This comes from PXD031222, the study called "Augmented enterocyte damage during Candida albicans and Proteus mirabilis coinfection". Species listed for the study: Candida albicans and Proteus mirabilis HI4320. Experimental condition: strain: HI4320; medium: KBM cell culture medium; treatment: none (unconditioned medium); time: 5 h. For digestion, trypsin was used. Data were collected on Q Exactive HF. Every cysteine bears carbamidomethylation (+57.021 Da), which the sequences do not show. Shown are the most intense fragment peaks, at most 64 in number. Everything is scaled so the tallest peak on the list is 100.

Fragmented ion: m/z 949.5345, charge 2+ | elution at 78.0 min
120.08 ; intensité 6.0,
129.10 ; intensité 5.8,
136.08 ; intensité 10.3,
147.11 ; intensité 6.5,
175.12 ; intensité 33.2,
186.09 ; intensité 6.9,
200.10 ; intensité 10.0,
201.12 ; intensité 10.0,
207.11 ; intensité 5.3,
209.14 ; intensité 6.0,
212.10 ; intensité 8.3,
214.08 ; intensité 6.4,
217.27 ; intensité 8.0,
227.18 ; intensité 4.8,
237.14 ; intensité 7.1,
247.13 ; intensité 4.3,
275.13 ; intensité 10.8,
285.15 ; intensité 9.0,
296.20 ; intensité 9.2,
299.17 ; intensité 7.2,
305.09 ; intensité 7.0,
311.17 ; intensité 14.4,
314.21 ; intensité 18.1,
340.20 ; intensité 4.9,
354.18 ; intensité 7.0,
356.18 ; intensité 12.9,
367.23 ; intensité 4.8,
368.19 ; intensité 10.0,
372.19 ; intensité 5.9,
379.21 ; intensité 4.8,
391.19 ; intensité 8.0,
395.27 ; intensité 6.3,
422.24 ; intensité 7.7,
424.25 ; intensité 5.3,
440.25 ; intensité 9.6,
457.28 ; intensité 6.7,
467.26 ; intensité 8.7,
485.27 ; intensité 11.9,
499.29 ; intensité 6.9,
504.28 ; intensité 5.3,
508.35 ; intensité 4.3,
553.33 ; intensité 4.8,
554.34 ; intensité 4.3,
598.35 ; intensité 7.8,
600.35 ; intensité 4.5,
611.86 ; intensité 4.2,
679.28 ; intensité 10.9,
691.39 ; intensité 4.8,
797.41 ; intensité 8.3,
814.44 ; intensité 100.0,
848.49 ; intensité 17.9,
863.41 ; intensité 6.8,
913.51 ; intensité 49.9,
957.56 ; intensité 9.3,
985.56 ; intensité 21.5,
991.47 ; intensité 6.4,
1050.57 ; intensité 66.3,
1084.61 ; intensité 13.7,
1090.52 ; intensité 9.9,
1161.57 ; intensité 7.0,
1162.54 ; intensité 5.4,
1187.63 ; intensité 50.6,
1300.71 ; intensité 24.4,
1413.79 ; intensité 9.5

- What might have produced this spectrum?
  1. VGQSLLLHHVPNVLSER 99%

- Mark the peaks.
  a2 = 129.10, y1 = 175.12, int(GQ) = 186.09, int(SL) = 201.12, int(HV-28) = 209.14, int(PN) = 212.10, int(LL) = 227.18, int(HV) = 237.14, int(HH-28) = 247.13, int(HH) = 275.13, b3 = 285.15, int(SLL-18) = 296.20, int(VPN) = 311.17, int(SLL) = 314.21, b4-18 = 354.18, b4 = 372.19, y3 = 391.19, int(PNVL) = 424.25, a5 = 457.28, b5-18 = 467.26, b5 = 485.27, y4 = 504.28, b6 = 598.35, y7-17 = 797.41, y7 = 814.44, b8 = 848.49, y8 = 913.51, a9 = 957.56, b9 = 985.56, y9 = 1050.57, y10 = 1187.63, y11 = 1300.71, y12 = 1413.79